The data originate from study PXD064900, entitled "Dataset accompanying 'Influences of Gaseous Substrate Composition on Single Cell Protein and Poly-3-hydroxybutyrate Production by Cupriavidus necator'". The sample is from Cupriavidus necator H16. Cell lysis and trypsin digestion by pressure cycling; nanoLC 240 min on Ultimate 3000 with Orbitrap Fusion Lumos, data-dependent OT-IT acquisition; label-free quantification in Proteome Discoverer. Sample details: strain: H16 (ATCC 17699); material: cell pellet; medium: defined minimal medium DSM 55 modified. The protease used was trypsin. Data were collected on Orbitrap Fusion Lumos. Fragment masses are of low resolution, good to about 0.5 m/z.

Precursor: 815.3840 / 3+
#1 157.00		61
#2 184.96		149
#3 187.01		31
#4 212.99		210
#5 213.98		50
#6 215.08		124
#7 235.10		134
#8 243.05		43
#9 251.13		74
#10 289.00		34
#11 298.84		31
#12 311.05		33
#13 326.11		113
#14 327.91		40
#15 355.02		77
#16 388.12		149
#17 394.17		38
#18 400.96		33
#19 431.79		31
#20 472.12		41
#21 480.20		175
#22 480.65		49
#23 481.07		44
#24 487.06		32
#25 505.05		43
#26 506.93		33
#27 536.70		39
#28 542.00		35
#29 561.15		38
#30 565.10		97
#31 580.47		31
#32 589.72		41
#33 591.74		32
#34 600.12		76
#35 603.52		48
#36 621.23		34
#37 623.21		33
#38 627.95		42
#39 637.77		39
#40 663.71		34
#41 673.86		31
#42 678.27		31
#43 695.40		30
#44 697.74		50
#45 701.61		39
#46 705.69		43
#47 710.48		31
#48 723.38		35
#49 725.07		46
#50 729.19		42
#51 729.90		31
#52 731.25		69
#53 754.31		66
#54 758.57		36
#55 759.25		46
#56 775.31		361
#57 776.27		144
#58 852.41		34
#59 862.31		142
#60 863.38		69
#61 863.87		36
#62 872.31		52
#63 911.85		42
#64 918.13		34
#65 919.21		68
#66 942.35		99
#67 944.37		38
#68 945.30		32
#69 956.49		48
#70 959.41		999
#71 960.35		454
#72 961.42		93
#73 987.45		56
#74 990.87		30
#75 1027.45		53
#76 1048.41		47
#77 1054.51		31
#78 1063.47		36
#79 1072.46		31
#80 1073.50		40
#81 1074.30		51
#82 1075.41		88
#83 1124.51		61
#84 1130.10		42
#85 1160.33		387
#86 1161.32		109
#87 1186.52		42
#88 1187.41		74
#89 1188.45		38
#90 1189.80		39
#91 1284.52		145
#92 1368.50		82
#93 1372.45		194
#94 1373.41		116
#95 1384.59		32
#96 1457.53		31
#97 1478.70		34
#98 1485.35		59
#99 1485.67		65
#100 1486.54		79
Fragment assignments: 157.00 is y1-H2O; 215.08 is a2; 243.05 is b2; 388.12 is y6^2; 480.20 is y8^2; 565.10 is y4; 600.12 is b5; 678.27 is y5; 775.31 is y6; 776.27 is y6 M+1; 862.31 is y7; 863.38 is y7 M+1; 872.31 is y15^2; 942.35 is y8-NH3; 944.37 is b8; 959.41 is y8; 960.35 is y8 M+1; 1072.46 is y9; 1160.33 is b10; 1161.32 is b10 M+1; 1187.41 is y10; 1188.45 is y10 M+1; 1284.52 is y11; 1372.45 is b12; 1373.41 is b12 M+1; 1485.67 is b13
Peptide call: IEGYHTDQTDPDLPSPLFNER (confident, 99%)
Elemental formula: C107H158N28O38 | Precursor error: +0.4 ppm | Protein: Fructose-1,6-bisphosphatase class 1 2 (fbp2, P19911) | Protein positions: 337-357 | Order not shown by the fragments: I1-E2, G3-H5, D7-Q8, T9-D10, F18-R21